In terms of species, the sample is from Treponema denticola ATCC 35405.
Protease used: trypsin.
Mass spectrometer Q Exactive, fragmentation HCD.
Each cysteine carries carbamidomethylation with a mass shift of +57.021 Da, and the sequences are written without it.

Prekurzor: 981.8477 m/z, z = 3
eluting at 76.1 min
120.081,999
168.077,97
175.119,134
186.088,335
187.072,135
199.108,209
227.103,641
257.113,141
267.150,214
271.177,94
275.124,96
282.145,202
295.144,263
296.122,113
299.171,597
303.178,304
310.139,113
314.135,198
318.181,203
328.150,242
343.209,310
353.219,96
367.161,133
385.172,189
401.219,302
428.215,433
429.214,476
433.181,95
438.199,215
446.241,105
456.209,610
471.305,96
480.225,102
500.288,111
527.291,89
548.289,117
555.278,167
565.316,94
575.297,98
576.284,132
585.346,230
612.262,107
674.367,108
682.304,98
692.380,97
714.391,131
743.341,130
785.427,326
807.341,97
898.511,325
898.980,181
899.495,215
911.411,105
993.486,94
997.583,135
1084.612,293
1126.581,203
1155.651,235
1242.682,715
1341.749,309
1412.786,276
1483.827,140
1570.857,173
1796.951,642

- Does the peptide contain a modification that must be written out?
  Modifications to report: none.

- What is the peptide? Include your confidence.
  - QGIFFVPETGAPESAAVSASVIAENKPAR (confidence 99%)

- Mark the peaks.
  imm(F)	120.081
b_2-H2O	168.077
y_1	175.119
b_2	186.088
int(PE-CO)	199.108
int(PE)	227.103
int(FF-CO)	267.150
a_3	271.177
b_3-NH3	282.145
int(FF)	295.144
int(PES-H2O)	296.122
b_3	299.171
int(PET-H2O)	310.139
int(PES)	314.135
int(GIF)	318.181
int(PET)	328.150
y_3	343.209
int(PETG)	385.172
int(IAEN)	428.215
b_4-NH3	429.214
b_4	446.241
int(PETGA)	456.209
y_4	471.305
int(PESAAV)	555.278
b_5-H2O	575.297
b_5-NH3	576.284
y_5	585.346
b_6-H2O	674.367
b_6	692.380
y_6	714.391
y_7	785.427
y_8	898.511
y_18(2+)	898.980
y_9	997.583
y_10	1084.612
y_23(2+)	1126.581
y_11	1155.651
y_12	1242.682
y_13	1341.749
y_14	1412.786
y_15	1483.827
y_16	1570.857
y_18	1796.951

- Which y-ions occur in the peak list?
  y1, y3, y4, y5, y6, y7, y8, y9, y10, y11, y12, y13, y14, y15, y16, y18 and y23.

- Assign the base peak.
  You are looking at imm(F) at m/z 120.081, which corresponds to the immonium ion of phenylalanine.